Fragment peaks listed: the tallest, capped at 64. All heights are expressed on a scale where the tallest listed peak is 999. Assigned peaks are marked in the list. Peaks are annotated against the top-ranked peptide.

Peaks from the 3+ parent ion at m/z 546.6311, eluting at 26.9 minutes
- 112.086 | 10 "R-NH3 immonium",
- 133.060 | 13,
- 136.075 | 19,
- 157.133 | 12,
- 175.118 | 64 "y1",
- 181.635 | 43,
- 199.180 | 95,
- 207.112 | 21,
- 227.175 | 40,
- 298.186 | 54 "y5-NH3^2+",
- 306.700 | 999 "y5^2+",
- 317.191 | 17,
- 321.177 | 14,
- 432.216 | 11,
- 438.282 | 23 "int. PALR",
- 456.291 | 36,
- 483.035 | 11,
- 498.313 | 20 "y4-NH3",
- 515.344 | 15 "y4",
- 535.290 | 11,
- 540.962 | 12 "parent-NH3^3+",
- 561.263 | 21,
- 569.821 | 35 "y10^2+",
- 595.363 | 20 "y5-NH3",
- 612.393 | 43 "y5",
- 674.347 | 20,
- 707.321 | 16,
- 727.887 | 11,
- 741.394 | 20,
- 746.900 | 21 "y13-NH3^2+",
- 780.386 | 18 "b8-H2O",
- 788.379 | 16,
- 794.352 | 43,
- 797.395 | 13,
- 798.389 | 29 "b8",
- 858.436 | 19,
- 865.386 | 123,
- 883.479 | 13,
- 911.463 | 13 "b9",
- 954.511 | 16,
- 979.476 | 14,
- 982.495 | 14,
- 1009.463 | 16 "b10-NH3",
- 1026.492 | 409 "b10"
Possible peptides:
#1 GATNRPNSIDPALRR, 90%
Monoisotopic mass: 1636.8757 Da; Mass error: -2.6 ppm; Intensity explained: 72%; Bond coverage: 6 of 14; Measured neutral mass: 1636.871 Da; Cleavage: one end was not made by the enzyme; Order not fixed by the main ion series: G1-R5, P6-S8, A12-R14

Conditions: This sample is of Arabidopsis thaliana origin. The sample: genotype: DCS2 overexpression (YFP tag); treatment: immunoprecipitation bait DCS2 (YFP tag). Protein digestion was performed with trypsin. Run on Orbitrap Fusion, fragmented with HCD.